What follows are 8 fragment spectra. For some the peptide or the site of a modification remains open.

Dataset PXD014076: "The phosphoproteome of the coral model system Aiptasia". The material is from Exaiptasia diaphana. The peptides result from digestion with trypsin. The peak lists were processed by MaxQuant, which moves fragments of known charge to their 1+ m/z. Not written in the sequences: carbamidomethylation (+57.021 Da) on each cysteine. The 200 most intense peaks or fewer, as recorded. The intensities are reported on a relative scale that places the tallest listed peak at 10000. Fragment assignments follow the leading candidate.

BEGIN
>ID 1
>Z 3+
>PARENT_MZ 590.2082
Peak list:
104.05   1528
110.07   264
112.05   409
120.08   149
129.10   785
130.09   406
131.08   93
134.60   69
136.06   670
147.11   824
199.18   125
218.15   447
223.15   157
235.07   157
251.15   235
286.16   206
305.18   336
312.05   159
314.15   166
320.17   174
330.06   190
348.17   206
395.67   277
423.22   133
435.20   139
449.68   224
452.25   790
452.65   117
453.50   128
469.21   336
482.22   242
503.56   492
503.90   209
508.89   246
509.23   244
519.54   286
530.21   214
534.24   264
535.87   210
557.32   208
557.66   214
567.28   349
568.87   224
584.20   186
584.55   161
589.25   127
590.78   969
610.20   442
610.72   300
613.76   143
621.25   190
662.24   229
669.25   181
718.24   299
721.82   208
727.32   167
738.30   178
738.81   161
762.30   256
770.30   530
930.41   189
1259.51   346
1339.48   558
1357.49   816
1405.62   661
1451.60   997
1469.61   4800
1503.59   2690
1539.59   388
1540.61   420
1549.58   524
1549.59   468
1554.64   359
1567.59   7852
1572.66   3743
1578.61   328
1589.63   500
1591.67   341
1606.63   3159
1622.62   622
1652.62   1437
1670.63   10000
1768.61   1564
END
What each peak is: 147.11 y1, 218.15 y2, 305.18 y3, 452.25 y4, 567.28 y5, 610.72 y10²⁺, 1357.49 y11, 129.10 y1-H2O, 130.09 y1-NH3, 449.68 y8-H3PO4²⁺, 1259.51 y11-H3PO4, 1339.48 y11-H2O, 1539.59 y13-H3PO4, 770.30 y13-H3PO4²⁺, 314.15 b3-H3PO4, 395.67 b7-H3PO4²⁺, 610.20 b10-H3PO4²⁺, 568.87 precursor-CH4SO³⁺, 584.20 precursor-H2O³⁺, 1768.61 precursor, 104.05 imm(M), 110.07 imm(H), 120.08 imm(F)
Candidate: MS[+79.9663]LHSHDS[+79.9663]M[+15.9949]DFSAK (confidence 95%)

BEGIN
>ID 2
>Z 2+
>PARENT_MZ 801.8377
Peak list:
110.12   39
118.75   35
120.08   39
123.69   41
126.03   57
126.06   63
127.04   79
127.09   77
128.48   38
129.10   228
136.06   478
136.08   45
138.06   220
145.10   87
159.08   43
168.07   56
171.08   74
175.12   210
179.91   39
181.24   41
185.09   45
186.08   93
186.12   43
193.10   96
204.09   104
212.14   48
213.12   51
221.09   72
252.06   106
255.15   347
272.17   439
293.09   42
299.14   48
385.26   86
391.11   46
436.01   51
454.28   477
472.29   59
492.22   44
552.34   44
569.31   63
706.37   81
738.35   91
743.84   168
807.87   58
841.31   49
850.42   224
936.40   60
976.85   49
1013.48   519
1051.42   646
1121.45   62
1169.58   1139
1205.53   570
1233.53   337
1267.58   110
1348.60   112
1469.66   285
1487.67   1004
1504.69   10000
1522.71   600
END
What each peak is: 175.12 y1, 272.17 y2, 385.26 y3, 221.09 b2, 492.22 b4, 936.40 b8, 1051.42 b9, 255.15 y2-NH3, 454.28 y4-H3PO4, 569.31 y5-H3PO4, 706.37 y6-H3PO4, 850.42 y8-H3PO4, 1013.48 y9-H3PO4, 1169.58 y10-H3PO4, 1233.53 b11-H3PO4, 193.10 a2, 136.08 imm(Y)
Candidate: GYDRYGSHDS[+79.9663]LPR (confidence 99%)
Taxon: Exaiptasia diaphana

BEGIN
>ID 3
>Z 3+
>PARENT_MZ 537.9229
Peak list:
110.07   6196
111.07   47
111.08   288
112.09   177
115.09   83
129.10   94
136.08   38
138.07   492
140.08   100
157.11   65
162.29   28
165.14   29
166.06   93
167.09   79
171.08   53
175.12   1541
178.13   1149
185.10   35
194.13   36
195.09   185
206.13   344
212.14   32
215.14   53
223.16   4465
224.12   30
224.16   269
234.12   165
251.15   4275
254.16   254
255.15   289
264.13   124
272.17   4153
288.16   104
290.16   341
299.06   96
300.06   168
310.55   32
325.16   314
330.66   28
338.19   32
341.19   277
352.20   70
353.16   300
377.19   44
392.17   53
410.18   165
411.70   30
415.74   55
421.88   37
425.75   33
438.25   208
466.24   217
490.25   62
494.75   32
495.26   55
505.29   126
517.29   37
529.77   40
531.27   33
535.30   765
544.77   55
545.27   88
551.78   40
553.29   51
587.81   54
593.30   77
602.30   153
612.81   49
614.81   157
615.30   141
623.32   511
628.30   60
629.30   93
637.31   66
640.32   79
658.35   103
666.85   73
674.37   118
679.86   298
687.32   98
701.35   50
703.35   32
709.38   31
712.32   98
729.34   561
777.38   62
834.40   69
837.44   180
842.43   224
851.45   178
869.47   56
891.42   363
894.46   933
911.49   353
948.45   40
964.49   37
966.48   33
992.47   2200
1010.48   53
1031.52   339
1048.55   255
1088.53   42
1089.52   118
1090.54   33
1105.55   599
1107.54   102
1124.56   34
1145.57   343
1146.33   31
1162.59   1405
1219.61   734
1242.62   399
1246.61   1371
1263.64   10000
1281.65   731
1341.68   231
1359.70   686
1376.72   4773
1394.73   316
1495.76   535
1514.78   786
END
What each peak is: 175.12 y1, 272.17 y2, 251.15 b2, 352.20 b3, 466.24 b5, 330.66 b7²⁺, 490.25 b9²⁺, 157.11 y1-H2O, 254.16 y2-H2O, 255.15 y2-NH3, 341.19 y3-H3PO4, 438.25 y4-H3PO4, 535.30 y5-H3PO4, 911.49 y8-H3PO4, 1048.55 y9-H3PO4, 1105.55 y10-H3PO4, 553.29 y10-H3PO4²⁺, 1162.59 y11-H3PO4, 1263.64 y12-H3PO4, 1376.72 y13-H3PO4, 729.34 y13-NH3²⁺, 529.77 b10-H2O²⁺, 1242.62 b12-H3PO4, 223.16 a2, 167.09 int(GH-CO), 195.09 int(GH), 215.14 int(LT), 353.16 int(TGGH), 377.19 int(GYR), 110.07 imm(H), 112.09 imm(R-NH3), 136.08 imm(Y), 111.08 imm(H)+i, 224.16 a2+i
Candidate: HLTGGHGYRPPS[+79.9663]PR (confidence 99%)
Taxon: Exaiptasia diaphana

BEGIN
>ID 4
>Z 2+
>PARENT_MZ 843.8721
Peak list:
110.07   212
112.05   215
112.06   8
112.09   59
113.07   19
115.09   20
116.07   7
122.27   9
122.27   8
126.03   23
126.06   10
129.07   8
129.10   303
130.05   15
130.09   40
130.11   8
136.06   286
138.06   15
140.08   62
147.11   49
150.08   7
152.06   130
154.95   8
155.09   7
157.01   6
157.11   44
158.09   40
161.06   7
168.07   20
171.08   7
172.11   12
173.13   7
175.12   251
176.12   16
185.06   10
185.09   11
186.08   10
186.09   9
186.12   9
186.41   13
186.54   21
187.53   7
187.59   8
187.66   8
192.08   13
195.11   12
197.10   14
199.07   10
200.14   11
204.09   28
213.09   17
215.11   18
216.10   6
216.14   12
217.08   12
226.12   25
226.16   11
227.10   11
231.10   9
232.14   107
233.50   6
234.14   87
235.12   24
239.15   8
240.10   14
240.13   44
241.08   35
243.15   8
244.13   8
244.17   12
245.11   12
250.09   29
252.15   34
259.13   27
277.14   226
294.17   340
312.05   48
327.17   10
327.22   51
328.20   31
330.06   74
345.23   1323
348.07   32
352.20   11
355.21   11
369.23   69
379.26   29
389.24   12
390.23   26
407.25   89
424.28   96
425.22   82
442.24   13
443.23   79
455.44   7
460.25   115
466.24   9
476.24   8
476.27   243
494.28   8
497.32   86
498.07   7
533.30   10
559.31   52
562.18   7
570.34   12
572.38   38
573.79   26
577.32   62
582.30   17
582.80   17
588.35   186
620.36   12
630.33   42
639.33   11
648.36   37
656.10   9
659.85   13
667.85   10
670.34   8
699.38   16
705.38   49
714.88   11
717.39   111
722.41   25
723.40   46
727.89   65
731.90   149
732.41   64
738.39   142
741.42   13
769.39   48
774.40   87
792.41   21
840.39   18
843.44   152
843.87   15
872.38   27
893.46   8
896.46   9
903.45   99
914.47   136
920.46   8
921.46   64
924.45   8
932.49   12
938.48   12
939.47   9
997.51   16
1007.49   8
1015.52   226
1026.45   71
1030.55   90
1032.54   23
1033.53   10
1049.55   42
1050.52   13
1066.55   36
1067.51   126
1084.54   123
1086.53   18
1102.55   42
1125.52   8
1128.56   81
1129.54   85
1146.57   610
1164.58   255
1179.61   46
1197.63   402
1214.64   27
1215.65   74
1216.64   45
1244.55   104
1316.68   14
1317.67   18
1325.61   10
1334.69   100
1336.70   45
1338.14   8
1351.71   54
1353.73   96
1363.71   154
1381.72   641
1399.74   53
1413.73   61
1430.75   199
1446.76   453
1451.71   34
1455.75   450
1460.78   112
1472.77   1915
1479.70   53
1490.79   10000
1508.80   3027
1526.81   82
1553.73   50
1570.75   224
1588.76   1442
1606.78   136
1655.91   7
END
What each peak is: 175.12 y1, 232.14 y2, 345.23 y3, 460.25 y4, 588.35 y5, 717.39 y6, 294.17 b2, 407.25 b3, 157.11 y1-H2O, 158.09 y1-NH3, 215.11 y2-NH3, 327.22 y3-H2O, 328.20 y3-NH3, 442.24 y4-H2O, 443.23 y4-NH3, 570.34 y5-H2O, 699.38 y6-H2O, 914.47 y9-H3PO4, 1015.52 y10-H3PO4, 1451.71 y13-H3PO4, 277.14 b2-NH3, 389.24 b3-H2O, 390.23 b3-NH3, 476.27 b4-H3PO4, 577.32 b5-H3PO4, 648.36 b6-H3PO4, 705.38 b7-H3PO4, 872.38 b8-H3PO4, 1244.55 b11-H3PO4, 379.26 a3, 110.07 imm(H), 112.09 imm(R-NH3), 176.12 y1+i
Candidate: HRLS[+79.9663]TAGS[+79.9663]EKDLGR (confidence 80%); else HRLS[+79.9663]T[+79.9663]AGSEKDLGR (confidence 5%)
These differ only in where the modification sits.
Taxon: Exaiptasia diaphana

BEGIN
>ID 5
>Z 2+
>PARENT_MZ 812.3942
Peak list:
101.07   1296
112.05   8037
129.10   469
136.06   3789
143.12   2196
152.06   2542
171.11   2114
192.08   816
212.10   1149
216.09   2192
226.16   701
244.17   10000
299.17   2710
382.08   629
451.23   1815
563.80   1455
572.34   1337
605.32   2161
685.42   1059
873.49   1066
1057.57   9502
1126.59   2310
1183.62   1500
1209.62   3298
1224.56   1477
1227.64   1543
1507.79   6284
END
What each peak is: 244.17 y2, 572.34 y5, 685.42 y6, 873.49 y8, 1057.57 y10, 1224.56 y11, 171.11 b2, 299.17 b3, 129.10 y1-H2O, 226.16 y2-H2O, 1126.59 y11-H3PO4, 563.80 y11-H3PO4²⁺, 1227.64 y12-H3PO4, 143.12 a2, 101.07 imm(Q)
Candidate: GIQTS[+79.9663]PSGMITNIPK (confidence 99%)
Taxon: Exaiptasia diaphana

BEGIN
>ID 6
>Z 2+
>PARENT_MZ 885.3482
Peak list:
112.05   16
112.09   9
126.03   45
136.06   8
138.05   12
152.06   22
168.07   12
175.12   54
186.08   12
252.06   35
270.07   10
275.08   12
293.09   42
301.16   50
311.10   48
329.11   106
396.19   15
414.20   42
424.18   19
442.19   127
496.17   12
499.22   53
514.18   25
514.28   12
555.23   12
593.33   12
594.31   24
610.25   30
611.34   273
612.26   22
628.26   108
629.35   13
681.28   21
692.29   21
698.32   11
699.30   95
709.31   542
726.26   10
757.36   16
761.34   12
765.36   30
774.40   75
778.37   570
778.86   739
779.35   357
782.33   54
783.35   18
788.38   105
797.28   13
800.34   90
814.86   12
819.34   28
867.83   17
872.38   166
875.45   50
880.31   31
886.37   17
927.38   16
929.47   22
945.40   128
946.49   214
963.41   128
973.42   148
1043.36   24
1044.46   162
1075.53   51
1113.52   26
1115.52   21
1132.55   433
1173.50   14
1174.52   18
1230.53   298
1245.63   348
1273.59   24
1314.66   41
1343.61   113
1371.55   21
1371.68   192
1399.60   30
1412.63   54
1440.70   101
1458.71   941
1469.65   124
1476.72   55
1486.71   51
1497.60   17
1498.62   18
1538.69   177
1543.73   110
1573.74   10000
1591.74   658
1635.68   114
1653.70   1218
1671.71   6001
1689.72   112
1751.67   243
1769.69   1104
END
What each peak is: 175.12 y1, 555.23 y4, 612.26 y5, 709.31 y6, 872.38 y7, 973.42 y8, 1044.46 y9, 1173.50 y10, 1230.53 y11, 1343.61 y12, 797.28 b8, 1371.55 b13, 301.16 y3-H3PO4, 514.28 y5-H3PO4, 611.34 y6-H3PO4, 692.29 y6-NH3, 774.40 y7-H3PO4, 875.45 y8-H3PO4, 946.49 y9-H3PO4, 1075.53 y10-H3PO4, 1132.55 y11-H3PO4, 1245.63 y12-H3PO4, 1412.63 y13-H3PO4, 1469.65 y14-H3PO4, 329.11 b4-H3PO4, 442.19 b5-H3PO4, 499.22 b6-H3PO4, 628.26 b7-H3PO4, 699.30 b8-H3PO4, 800.34 b9-H3PO4, 880.31 b9-H2O, 963.41 b10-H3PO4, 1273.59 b13-H3PO4, 1497.60 b15-H3PO4, 1769.69 precursor, 112.09 imm(R-NH3)
Candidate: DSGS[+79.9663]IGEATYPGRGS[+79.9663]R (confidence 55%); else DS[+79.9663]GSIGEATYPGRGS[+79.9663]R (confidence 40%)
These differ only in where the modification sits.
Taxon: Exaiptasia diaphana

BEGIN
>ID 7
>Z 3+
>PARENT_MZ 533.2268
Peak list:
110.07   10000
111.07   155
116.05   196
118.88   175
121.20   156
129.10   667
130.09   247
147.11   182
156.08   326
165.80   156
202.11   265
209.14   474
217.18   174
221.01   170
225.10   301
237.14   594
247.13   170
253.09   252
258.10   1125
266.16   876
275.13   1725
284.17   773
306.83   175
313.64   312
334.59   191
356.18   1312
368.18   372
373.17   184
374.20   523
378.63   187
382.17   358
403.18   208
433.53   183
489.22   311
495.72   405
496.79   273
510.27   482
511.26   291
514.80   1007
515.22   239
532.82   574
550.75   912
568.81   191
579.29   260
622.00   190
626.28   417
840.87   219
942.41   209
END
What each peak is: 147.11 y1, 284.17 y2, 510.27 y4, 275.13 b2, 374.20 b3, 511.26 b4, 626.28 b5, 313.64 b5²⁺, 382.17 b6²⁺, 129.10 y1-H2O, 130.09 y1-NH3, 266.16 y2-H2O, 579.29 y5-H3PO4, 356.18 b3-H2O, 373.17 b6-H2O²⁺, 495.72 b9-H3PO4²⁺, 247.13 a2, 209.14 int(HV-CO), 225.10 int(HS), 237.14 int(HV), 253.09 int(HD), 489.22 int(HVHD), 110.07 imm(H)
Candidate: HHVHDHSAS[+79.9663]PEHK (confidence 85%); else HHVHDHS[+79.9663]ASPEHK (confidence 10%)
These differ only in where the modification sits.
Taxon: Exaiptasia diaphana

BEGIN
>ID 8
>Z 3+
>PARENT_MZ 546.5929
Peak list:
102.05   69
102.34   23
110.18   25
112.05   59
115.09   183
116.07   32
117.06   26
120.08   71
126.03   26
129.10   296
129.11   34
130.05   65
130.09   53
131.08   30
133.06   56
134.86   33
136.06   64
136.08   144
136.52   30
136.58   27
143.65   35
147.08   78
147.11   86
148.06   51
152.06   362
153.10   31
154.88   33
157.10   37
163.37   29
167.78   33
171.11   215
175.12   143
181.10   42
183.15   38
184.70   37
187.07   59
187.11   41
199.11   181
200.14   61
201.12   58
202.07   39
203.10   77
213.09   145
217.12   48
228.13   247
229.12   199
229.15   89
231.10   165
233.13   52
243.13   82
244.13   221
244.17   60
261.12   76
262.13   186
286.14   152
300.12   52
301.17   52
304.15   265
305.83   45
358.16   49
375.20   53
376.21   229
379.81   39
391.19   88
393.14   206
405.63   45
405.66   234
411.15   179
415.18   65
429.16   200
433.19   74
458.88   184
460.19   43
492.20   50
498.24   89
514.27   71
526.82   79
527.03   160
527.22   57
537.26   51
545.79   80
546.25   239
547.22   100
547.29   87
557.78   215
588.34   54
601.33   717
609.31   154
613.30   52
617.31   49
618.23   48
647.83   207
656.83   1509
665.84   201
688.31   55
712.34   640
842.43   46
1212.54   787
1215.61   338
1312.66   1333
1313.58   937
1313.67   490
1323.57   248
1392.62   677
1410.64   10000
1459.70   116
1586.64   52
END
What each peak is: 175.12 y1, 391.19 y3, 601.33 y5, 301.17 y5²⁺, 1212.54 y10, 1313.58 y11, 1410.64 y12, 228.13 b3, 244.13 y4-NH3²⁺, 514.27 y9-H3PO4²⁺, 557.78 y10-H3PO4²⁺, 1215.61 y11-H3PO4, 1312.66 y12-H3PO4, 1392.62 y12-H2O, 656.83 y12-H3PO4²⁺, 200.14 a3, 171.11 int(GI), 181.10 int(PT-H2O), 199.11 int(PT), 201.12 int(IS), 286.14 int(PTS), 102.05 imm(E), 1313.67 y12-H3PO4+i
Candidate: GGIPTSSRNS[+79.9663]PISER (confidence 70%); else GGIPTSS[+79.9663]RNSPISER (confidence 10%); else GGIPTS[+79.9663]SRNSPISER (confidence 10%)
These differ only in where the modification sits.
Taxon: Exaiptasia diaphana